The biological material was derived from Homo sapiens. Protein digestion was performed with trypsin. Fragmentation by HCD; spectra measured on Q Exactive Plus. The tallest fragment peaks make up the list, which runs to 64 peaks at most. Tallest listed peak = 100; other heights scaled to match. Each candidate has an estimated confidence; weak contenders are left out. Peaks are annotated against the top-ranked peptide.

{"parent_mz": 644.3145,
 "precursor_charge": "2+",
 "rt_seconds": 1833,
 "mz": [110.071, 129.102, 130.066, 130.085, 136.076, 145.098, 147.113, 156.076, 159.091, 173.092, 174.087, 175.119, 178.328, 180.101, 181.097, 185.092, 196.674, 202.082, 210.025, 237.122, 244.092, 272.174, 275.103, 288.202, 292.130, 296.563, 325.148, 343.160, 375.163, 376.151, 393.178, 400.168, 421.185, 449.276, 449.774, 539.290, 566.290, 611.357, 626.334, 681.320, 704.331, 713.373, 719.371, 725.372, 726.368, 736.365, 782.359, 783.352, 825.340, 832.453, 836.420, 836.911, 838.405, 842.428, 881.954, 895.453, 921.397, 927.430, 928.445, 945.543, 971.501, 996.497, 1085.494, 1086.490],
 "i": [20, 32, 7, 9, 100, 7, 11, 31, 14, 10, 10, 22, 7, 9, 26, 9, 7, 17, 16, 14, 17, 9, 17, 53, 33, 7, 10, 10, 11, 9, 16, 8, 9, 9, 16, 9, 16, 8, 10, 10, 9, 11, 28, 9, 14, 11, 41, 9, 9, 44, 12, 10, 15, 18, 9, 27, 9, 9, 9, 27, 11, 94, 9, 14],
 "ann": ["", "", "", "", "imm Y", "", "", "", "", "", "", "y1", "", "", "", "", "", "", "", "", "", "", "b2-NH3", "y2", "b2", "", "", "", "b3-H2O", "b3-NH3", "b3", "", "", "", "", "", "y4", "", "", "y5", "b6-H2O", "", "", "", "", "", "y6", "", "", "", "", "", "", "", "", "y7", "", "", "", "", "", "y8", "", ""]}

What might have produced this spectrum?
{"YQTLTDYDIR": "99%"}

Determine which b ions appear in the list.
b2 and b3.